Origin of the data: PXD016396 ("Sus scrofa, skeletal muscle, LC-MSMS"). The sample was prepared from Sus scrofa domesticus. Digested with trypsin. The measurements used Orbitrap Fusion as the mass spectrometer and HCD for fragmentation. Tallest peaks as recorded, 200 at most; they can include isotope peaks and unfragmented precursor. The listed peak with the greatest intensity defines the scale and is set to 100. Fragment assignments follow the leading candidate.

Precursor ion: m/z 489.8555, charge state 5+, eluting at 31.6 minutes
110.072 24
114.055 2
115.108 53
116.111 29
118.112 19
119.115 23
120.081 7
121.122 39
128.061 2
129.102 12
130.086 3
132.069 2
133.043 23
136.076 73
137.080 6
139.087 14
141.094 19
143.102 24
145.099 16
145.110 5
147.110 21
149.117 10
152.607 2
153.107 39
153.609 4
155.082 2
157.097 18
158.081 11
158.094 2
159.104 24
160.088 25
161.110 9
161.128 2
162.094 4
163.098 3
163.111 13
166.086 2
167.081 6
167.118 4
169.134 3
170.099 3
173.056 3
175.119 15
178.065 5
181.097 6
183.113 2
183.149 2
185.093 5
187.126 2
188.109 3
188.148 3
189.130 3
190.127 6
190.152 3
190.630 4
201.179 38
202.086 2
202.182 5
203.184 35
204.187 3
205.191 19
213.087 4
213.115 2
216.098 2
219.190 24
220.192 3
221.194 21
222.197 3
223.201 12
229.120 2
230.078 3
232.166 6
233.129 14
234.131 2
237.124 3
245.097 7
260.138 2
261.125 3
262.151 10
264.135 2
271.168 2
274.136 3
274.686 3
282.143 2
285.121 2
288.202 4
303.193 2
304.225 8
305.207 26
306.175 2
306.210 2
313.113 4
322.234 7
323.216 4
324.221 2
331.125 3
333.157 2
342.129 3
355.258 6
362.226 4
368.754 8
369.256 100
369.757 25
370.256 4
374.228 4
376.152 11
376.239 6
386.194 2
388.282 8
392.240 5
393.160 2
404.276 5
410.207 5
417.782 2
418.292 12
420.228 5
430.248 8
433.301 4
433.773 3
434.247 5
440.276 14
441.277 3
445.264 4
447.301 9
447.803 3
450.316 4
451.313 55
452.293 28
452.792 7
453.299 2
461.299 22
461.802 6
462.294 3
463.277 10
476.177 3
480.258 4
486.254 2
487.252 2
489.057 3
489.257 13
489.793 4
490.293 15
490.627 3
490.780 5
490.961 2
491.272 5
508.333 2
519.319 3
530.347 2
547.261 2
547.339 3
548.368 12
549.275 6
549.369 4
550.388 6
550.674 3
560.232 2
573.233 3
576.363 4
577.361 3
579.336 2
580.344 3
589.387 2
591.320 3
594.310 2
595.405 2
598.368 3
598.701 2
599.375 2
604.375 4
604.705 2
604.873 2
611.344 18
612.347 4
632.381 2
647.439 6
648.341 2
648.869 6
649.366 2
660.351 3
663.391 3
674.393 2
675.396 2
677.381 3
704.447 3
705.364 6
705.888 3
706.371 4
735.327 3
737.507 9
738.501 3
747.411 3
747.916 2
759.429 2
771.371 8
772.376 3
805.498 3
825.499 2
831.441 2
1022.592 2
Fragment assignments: 115.11 reporter, 116.11 reporter, 118.11 reporter, 119.12 reporter, 121.12 reporter, 133.04 immonium C(cam), 136.08 immonium Y, 137.08 immonium Y 13C, 216.10 internal GGT, 282.14 internal PSP, 305.21 intact tag, 306.18 y2²⁺, 306.21 intact tag 13C, 331.13 internal DGGT, 369.26 b1²⁺, 369.76 b1²⁺ 13C, 370.26 b1²⁺ 13C2, 386.19 y3²⁺, 417.78 b2²⁺, 433.30 y1-H2O, 451.31 y1, 452.29 b3-H2O²⁺, 452.79 b3-H2O²⁺ 13C, 461.30 b3²⁺, 461.80 b3²⁺ 13C, 486.25 precursor-H2O⁵⁺, 560.23 internal PSPYD, 594.31 y2-NH3, 611.34 y2, 612.35 y2 13C, 648.87 b6²⁺, 649.37 b6²⁺ 13C, 677.38 b7²⁺, 705.89 b8²⁺, 737.51 b1, 747.41 b9-H2O²⁺, 747.92 b9-H2O²⁺ 13C, 771.37 y3, 772.38 y3 13C
Peptide call: [+304.2054]-K[+304.2054]PSPYDGGTYC[+57.0215]C[+57.0215]K[+304.2054]
Confidence: 99%
PTMs: an iTRAQ 8-plex tag on the N-terminus, an iTRAQ 8-plex tag on K1, carbamidomethylation on C11, carbamidomethylation on C12 and an iTRAQ 8-plex tag on K13 | Molecular formula: C86[13C]21H169N26[15N]3O31S2 | Matched intensity: 38% | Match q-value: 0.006 | Order not fixed by the main ion series: P4-D6, T9-Y10